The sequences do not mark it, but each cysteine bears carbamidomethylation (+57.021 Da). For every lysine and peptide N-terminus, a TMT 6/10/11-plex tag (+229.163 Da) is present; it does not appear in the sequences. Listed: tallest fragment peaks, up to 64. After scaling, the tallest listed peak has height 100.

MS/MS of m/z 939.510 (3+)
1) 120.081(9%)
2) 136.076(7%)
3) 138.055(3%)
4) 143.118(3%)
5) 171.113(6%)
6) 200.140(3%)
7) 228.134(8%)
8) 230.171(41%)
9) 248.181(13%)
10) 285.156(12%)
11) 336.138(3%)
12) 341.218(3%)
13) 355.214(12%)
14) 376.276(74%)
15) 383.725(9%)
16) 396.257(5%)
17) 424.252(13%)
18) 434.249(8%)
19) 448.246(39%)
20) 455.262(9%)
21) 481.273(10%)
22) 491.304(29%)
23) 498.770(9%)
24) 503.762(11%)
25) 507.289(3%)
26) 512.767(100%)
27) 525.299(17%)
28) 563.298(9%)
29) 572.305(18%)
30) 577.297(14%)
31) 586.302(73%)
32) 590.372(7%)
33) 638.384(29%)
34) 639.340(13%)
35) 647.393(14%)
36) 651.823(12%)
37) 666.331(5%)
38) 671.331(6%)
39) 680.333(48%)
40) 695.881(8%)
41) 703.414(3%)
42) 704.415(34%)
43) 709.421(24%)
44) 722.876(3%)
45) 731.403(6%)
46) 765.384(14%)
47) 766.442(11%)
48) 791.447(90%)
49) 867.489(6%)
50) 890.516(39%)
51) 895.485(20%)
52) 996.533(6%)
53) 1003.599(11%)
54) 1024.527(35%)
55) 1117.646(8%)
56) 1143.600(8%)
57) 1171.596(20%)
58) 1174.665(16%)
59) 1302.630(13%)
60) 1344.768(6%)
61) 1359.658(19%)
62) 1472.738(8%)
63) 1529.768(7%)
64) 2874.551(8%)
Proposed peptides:
1) GHTLAGEEFMGLGLGNLVSGGVDK | very strong, 99%
PTMs: only the fixed ones | Calculated monoisotopic mass: 2815.4944 Da | Protein match: Brefeldin A-inhibited guanine nucleotide-exchange protein 2 (ARFGEF2, Q9Y6D5) | Location: 1027-1050 | Organism: Homo sapiens | Precursor neutral mass: 2815.508 Da | Stretches of unproven order: G1-H2
Fragment assignments: 120.081 = F immonium, 143.118 = int GL-28, 171.113 = int GL, 200.140 = int NL-28, 228.134 = int NL, 230.171 = tag ion, 285.156 = int LGN, 336.138 = int FMG, 341.218 = int GLGL, 355.214 = b5^2, 376.276 = y1, 383.725 = b6^2, 396.257 = a2, 424.252 = b2, 448.246 = b7^2, 491.304 = y2, 503.762 = b8-18^2, 507.289 = b3-18, 512.767 = b8^2, 525.299 = b3, 577.297 = b9-18^2, 586.302 = b9^2, 590.372 = y3, 638.384 = b4, 647.393 = y4, 651.823 = b10^2, 671.331 = b11-18^2, 680.333 = b11^2, 704.415 = y5, 709.421 = b5, 765.384 = b13^2, 766.442 = b6, 791.447 = y6, 867.489 = a7, 890.516 = y7, 895.485 = b7, 996.533 = a8, 1003.599 = y8, 1024.527 = b8, 1117.646 = y9, 1143.600 = a9, 1171.596 = b9, 1174.665 = y10, 1302.630 = b10, 1344.768 = y12, 1359.658 = b11, 1472.738 = b12, 1529.768 = b13

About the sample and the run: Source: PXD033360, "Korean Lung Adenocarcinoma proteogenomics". The sample was obtained from Homo sapiens. The sample: material: lung tissue; clinical group: never-smoker lung adenocarcinoma without EGFR or ALK alteration; extract: tryptic peptides, high-pH reversed-phase fraction, global proteome; fraction: 3. Cleavage enzyme: trypsin. Fragmentation by HCD; spectra measured on Q Exactive.